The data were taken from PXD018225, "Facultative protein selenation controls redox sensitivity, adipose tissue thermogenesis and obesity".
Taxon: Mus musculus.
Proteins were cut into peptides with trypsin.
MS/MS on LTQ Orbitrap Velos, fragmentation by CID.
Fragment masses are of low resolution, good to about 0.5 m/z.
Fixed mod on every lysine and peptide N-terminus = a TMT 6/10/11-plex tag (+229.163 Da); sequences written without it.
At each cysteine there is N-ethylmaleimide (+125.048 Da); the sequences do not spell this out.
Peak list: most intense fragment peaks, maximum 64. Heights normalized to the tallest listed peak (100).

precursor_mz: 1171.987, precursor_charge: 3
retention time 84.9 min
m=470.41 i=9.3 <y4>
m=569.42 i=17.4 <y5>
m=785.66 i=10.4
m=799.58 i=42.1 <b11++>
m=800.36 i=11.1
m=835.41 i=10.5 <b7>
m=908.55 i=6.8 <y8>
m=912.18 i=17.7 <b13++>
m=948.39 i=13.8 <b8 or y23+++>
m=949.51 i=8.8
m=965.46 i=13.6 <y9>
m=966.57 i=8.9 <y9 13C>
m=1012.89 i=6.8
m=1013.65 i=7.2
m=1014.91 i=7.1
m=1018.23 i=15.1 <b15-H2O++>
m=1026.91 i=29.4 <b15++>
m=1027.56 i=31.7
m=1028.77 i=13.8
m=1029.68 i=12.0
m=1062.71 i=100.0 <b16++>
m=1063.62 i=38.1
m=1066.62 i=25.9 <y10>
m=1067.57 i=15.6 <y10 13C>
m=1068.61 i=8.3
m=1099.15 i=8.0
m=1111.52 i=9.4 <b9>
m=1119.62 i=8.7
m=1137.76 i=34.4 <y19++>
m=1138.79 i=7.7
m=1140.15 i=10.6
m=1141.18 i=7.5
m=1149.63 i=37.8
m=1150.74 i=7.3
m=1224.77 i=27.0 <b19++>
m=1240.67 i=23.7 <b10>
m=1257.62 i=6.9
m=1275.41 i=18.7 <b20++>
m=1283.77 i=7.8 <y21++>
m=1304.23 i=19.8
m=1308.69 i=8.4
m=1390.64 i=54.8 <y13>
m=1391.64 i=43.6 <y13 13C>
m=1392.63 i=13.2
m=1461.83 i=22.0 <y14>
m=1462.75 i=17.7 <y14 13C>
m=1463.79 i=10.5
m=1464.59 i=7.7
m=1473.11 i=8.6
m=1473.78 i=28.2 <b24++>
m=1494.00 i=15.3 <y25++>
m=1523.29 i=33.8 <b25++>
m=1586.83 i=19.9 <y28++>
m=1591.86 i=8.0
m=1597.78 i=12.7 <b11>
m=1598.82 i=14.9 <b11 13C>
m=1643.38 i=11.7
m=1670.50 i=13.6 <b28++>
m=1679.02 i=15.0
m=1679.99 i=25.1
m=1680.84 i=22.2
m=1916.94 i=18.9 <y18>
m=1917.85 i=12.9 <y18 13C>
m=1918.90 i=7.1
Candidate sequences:
1. IGGAGSYIYEKPQTEAPQVTGPIEVPVVR, almost certain, 99%
Modified residues: only the fixed ones
Elemental formula: C154[13C]8H259N37[15N]2O47
Calculated monoisotopic mass: 3512.9285 Da
Share of listed intensity explained: 65%
Bonds covered: 16 of 28
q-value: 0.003
Precursor neutral mass: 3512.939 Da
Peptide ends: one end was not made by the enzyme
Residues the ladder does not order: G2-A4, G5-Y7, P12-Q13, T14-E15, P17-V19, P22-E24, P26-V28